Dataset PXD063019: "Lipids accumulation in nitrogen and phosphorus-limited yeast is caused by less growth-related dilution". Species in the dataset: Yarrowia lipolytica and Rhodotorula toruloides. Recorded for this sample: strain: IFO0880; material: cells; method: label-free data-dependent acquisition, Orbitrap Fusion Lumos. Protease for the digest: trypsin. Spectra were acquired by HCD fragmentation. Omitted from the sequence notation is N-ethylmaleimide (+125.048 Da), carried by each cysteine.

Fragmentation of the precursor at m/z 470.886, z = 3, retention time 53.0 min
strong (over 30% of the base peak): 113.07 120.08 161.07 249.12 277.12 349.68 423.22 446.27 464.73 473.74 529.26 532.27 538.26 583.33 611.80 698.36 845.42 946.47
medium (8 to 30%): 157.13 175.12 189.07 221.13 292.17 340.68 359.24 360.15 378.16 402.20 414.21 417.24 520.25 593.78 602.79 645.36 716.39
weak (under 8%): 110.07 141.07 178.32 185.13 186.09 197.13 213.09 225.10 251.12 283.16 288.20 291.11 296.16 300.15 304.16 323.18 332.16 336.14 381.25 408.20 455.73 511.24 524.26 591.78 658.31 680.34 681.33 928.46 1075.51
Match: GMFETFDHSAIR - very strong, 99%
Measured neutral mass: 1409.636 Da
Residues whose order the peaks leave open: G1-M2
Fragment assignments:
  110.07 imm(H)
  120.08 imm(F)
  157.13 AI-CO internal
  161.07 a2
  175.12 y1
  185.13 AI internal
  189.07 b2
  221.13 TF-CO internal
  225.10 HS internal
  249.12 TF internal
  277.12 FE internal
  283.16 y5-H2O²⁺
  288.20 y2
  292.17 y5²⁺
  336.14 b3
  340.68 y6-H2O²⁺
  349.68 y6²⁺
  359.24 y3
  360.15 FET-H2O internal
  378.16 FET internal
  408.20 y10³⁺
  414.21 y7-H2O²⁺
  423.22 y7²⁺
  446.27 y4
  464.73 y8-H2O²⁺
  473.74 y8²⁺
  529.26 y9-H2O²⁺
  538.26 y9²⁺
  583.33 y5
  602.79 y10-H2O²⁺
  611.80 y10²⁺
  680.34 y6-H2O
  681.33 y6-NH3
  698.36 y6
  845.42 y7
  928.46 y8-H2O
  946.47 y8
  1075.51 y9